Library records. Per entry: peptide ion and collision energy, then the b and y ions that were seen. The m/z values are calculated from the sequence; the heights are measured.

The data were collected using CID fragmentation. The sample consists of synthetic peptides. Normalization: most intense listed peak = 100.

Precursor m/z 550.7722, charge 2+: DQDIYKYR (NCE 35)
175.1190	3	y1
244.0928	14	b2
315.1739	1	y4(2+)
338.1823	21	y2
359.1198	38	b3
371.7159	4	y5(2+)
382.1847	1	b6(2+)
429.2294	22	y6(2+)
466.2773	20	y3
472.2038	8	b4
493.2587	100	y7(2+)
629.3406	68	y4
635.2672	4	b5
742.4246	31	y5
763.3621	1	b6
857.4516	44	y6
926.4254	4	b7
985.5101	1	y7

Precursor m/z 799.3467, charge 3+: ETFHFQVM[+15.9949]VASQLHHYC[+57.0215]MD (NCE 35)
231.0975	1	b2
258.1161	1	b4(2+)
265.0853	3	y2
363.1227	1	y5(2+)
378.1660	1	b3
425.1159	9	y3
431.6522	1	y6(2+)
445.2138	1	b7(2+)
488.1942	1	y7(2+)
515.2249	4	b4
518.7315	6	b8(2+)
552.2235	2	y8(2+)
568.2657	9	b9(2+)
588.1793	7	y4
595.7395	10	y9(2+)
603.7842	14	b10(2+)
631.2581	4	y10(2+)
647.3002	4	b11(2+)
662.2933	5	b5
680.7923	16	y11(2+)
711.3295	99	b12(2+)
725.2382	22	y5
754.3100	8	y12(2+)
790.3519	100	b6
836.4011	19	b14(2+)
862.2971	16	y6
889.4203	6	b7
904.9305	21	b15(2+)
941.4077	26	y15(2+)
975.3812	9	y7
986.4622	28	b16(2+)
1036.4557	4	b8
1066.4774	25	b17(2+)
1083.4713	6	y17(2+)
1103.4397	5	y8
1131.9977	1	b18(2+)
1135.5240	2	b9
1190.4717	16	y9
1206.5612	9	b10
1261.5089	8	y10
1293.5933	1	b11
1360.5773	4	y11
1421.6519	1	b12
1507.6127	1	y12
1534.7358	1	b13

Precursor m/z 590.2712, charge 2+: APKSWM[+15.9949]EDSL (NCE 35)
169.0972	1	b2
219.1339	22	y2
297.1921	20	b3
334.1609	4	y3
359.1731	1	b6(2+)
384.2242	7	b4
423.6944	3	b7(2+)
463.2035	12	y4
481.2078	39	b8(2+)
524.7239	100	b9(2+)
554.7526	51	y9(2+)
570.3035	16	b5
610.2389	14	y5
717.3389	39	b6
796.3182	6	y6
846.3815	25	b7
883.3502	21	y7
961.4084	51	b8
1011.4452	16	y8
1048.4404	17	b9
1108.4979	2	y9

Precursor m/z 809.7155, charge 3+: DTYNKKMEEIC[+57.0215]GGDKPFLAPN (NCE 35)
230.1135	5	y2
301.1506	3	y3
380.1452	1	b3
414.2347	1	y4
441.2129	1	b7(2+)
451.2425	1	y8(2+)
479.7533	1	y9(2+)
494.1881	1	b4
505.7342	1	b8(2+)
508.2640	1	y10(2+)
561.3031	1	y5
570.2555	1	b9(2+)
588.2793	1	y11(2+)
622.2831	1	b5
626.7975	2	b10(2+)
644.8214	1	y12(2+)
658.3559	2	y6
706.8129	5	b11(2+)
735.3236	2	b12(2+)
750.3781	2	b6
763.8344	1	b13(2+)
773.8640	1	y14(2+)
786.4509	5	y7
821.3478	6	b14(2+)
839.3842	1	y15(2+)
881.4186	2	b7
885.3953	7	b15(2+)
901.4778	2	y8
903.4317	2	y16(2+)
933.9217	1	b16(2+)
958.4993	3	y9
967.4791	1	y17(2+)
1007.4559	8	b17(2+)
1010.4612	2	b8
1015.5208	8	y10
1024.5006	2	y18(2+)
1063.9979	36	b18(2+)
1099.5165	100	b19(2+)
1139.5038	2	b9
1156.5562	1	y20(2+)
1175.5514	6	y11
1252.5878	4	b10
1288.6354	1	y12
1412.6184	1	b11
1417.6780	1	y13
1469.6399	1	b12
1526.6614	1	b13
1546.7206	1	y14
1641.6884	2	b14
1769.7833	1	b15

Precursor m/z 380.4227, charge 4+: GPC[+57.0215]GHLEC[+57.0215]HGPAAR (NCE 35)
155.0815	4	b2
159.1002	1	y3(2+)
175.1190	1	y1
203.4470	1	y6(3+)
207.6266	5	y4(2+)
236.1373	9	y5(2+)
246.1561	2	y2
255.0999	2	b5(2+)
256.7905	1	y7(3+)
304.6668	1	y6(2+)
311.6419	1	b6(2+)
315.1122	2	b3
317.1932	7	y3
337.4994	7	y9(3+)
350.1411	11	b9(3+)
369.1483	15	b10(3+)
372.1336	2	b4
383.1857	2	y10(3+)
384.6821	2	y7(2+)
401.4992	1	b11(3+)
402.1928	20	y11(3+)
414.2459	10	y4
425.1782	2	b12(3+)
448.8572	4	b13(3+)
449.2034	4	y8(2+)
455.5364	100	y12(3+)
471.2674	7	y5
487.8873	7	y13(3+)
505.7455	9	y9(2+)
509.1925	3	b5
524.7080	7	b9(2+)
553.2188	4	b10(2+)
574.2749	1	y10(2+)
602.7856	1	y11(2+)
608.3263	1	y6
622.2766	1	b6
637.2637	1	b12(2+)
731.3273	1	y13(2+)
751.3192	1	b7
768.3570	1	y7
897.3995	1	y8
911.3499	1	b8

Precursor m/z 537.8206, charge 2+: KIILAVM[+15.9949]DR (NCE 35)
175.1190	5	y1
234.6808	1	b4(2+)
242.1863	9	b2
268.6285	1	y4(2+)
270.1994	1	b5(2+)
290.1459	2	y2
304.1471	1	y5(2+)
319.7336	1	b6(2+)
355.2704	12	b3
360.6891	1	y6(2+)
393.2513	1	b7(2+)
417.2311	1	y7(2+)
437.1813	9	y3
450.7648	3	b8(2+)
468.3544	17	b4
473.7731	6	y8(2+)
536.2497	1	y4
539.3915	1	b5
607.2868	52	y5
638.4600	6	b6
720.3709	59	y6
785.4954	1	b7
833.4550	100	y7
900.5223	7	b8
946.5390	49	y8